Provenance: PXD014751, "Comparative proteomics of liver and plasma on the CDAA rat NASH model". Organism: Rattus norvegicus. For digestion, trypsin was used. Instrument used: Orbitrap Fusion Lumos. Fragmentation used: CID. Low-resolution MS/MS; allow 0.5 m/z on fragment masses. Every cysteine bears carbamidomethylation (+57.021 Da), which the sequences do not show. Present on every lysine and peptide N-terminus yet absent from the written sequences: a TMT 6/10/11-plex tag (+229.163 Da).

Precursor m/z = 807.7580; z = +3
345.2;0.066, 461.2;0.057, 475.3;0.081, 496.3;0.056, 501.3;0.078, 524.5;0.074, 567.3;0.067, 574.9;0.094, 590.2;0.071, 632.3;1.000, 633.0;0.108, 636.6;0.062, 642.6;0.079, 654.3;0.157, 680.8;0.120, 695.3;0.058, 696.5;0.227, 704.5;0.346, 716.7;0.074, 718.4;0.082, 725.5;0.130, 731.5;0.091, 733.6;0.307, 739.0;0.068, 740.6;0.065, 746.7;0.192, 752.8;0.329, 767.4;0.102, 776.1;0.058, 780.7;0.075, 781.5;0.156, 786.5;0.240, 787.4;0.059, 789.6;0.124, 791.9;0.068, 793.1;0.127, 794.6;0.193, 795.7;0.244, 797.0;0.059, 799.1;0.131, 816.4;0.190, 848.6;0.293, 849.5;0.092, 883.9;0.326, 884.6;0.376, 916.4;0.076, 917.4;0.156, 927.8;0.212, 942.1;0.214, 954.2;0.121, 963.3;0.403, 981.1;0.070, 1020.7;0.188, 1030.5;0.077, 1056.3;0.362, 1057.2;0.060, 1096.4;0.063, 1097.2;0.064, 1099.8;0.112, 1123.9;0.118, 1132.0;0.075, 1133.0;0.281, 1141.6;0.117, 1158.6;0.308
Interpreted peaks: 345.2 is b1, 461.2 is y4, 574.9 is b6++, 590.2 is y5, 632.3 is b7++, 696.5 is b8++, 752.8 is b9++, 794.6 is b10-H2O++, 816.4 is y7, 916.4 is b12++, 917.4 is y8, 954.2 is y14++, 1030.5 is y9, 1141.6 is y10-NH3, 1158.6 is y10
Best candidate: DVAKEFDQLTPEESQAR
Conf.: secure
Mods: only the fixed ones
Molecular formula: C99[13C]8H171N25[15N]2O36
Precursor error: -2.8 ppm